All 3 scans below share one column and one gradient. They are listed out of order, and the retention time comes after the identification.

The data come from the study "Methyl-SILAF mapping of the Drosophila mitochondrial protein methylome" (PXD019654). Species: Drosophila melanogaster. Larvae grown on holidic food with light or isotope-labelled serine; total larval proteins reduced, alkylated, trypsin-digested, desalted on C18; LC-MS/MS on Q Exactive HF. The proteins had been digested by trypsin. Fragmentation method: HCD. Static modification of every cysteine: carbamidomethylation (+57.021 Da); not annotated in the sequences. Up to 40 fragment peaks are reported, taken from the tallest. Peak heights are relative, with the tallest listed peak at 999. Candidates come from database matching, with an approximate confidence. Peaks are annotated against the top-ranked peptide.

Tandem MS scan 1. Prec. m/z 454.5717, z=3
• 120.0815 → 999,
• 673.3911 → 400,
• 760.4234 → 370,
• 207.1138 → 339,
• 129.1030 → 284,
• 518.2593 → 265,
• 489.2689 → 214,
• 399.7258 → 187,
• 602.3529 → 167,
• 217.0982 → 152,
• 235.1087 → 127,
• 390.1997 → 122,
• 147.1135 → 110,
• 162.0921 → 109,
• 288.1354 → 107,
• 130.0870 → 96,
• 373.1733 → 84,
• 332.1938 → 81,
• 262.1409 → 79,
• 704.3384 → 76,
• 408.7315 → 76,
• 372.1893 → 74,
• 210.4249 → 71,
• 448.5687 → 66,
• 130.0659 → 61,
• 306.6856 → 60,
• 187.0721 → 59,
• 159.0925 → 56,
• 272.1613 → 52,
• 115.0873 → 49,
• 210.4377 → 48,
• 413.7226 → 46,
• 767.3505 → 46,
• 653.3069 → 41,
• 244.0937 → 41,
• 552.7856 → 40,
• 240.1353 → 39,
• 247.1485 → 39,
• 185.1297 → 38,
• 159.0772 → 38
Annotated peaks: 147.1135 -> y(1) +K | 332.1938 -> y(3) +GQ | 518.2593 -> y(5) +GE | 704.3384 -> y(6) +W | 552.7856 -> y(9) 2+ +RFP | 129.1030 -> y(1)-H2O | 130.0870 -> y(1)-NH3 | 240.1353 -> b(2)-H2O | 413.7226 -> b(6)-H2O 2+ | 448.5687 -> prec-H2O 3+ | 244.0937 -> GEG internal | 120.0815 -> immonium F | 159.0925 -> immonium W
Shortlist:
- EKRFPWGEGQK | 99%
RT (min): 68.7

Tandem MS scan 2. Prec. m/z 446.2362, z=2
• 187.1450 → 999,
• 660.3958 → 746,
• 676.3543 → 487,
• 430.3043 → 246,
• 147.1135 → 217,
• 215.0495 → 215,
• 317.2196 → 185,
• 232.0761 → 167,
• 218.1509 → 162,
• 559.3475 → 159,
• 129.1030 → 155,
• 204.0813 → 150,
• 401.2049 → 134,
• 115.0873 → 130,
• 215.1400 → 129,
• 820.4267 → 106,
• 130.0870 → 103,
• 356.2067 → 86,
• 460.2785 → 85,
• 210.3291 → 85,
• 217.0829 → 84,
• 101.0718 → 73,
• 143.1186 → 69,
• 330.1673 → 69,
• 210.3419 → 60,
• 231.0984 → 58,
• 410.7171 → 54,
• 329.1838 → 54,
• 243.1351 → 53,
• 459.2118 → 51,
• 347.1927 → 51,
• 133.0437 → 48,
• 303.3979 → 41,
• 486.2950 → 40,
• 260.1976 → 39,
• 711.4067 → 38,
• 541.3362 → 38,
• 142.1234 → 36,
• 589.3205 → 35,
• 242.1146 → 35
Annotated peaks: 147.1135 -> y(1) +K | 260.1976 -> y(2) +I | 317.2196 -> y(3) +G | 430.3043 -> y(4) +L | 559.3475 -> y(5) +E | 660.3958 -> y(6) +T | 820.4267 -> y(7) +C | 410.7171 -> y(7) 2+ | 232.0761 -> b(2) +AC | 129.1030 -> y(1)-H2O | 130.0870 -> y(1)-NH3 | 541.3362 -> y(5)-H2O | 204.0813 -> a(2) | 401.2049 -> TELG internal | 133.0437 -> immonium C(cam)
Shortlist:
- ACTELGIK | 99%
Probable co-eluting peptide: TLSELEAK [z=2] - 215.1400 -> b(2) | 218.1509 -> y(2) | 347.1927 -> y(3) | 460.2785 -> y(4) | 589.3205 -> y(5) | 676.3543 -> y(6)
RT (min): 64.0

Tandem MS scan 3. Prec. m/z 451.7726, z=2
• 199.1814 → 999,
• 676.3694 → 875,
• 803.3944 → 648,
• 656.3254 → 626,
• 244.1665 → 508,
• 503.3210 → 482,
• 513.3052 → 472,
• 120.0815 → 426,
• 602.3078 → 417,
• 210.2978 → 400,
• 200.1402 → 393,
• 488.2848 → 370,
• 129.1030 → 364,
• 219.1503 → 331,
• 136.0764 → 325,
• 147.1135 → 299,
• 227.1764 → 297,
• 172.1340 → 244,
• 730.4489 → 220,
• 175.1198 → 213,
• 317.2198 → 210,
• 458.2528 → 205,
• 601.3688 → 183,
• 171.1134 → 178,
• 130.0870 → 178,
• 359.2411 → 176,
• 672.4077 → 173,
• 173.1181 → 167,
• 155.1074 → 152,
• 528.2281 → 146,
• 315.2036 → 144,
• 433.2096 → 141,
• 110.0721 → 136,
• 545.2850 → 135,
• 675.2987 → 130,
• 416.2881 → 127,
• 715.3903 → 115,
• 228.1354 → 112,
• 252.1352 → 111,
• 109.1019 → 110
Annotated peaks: 147.1135 -> y(1) +K | 244.1665 -> y(2) +P | 315.2036 -> y(3) +A | 513.3052 -> y(5) +PT | 676.3694 -> y(6) +Y | 227.1764 -> b(2) +II | 129.1030 -> y(1)-H2O | 130.0870 -> y(1)-NH3 | 199.1814 -> a(2) | 433.2096 -> YPTA internal | 136.0764 -> immonium Y
Shortlist:
- IIYPTAPK | 99%
RT (min): 71.4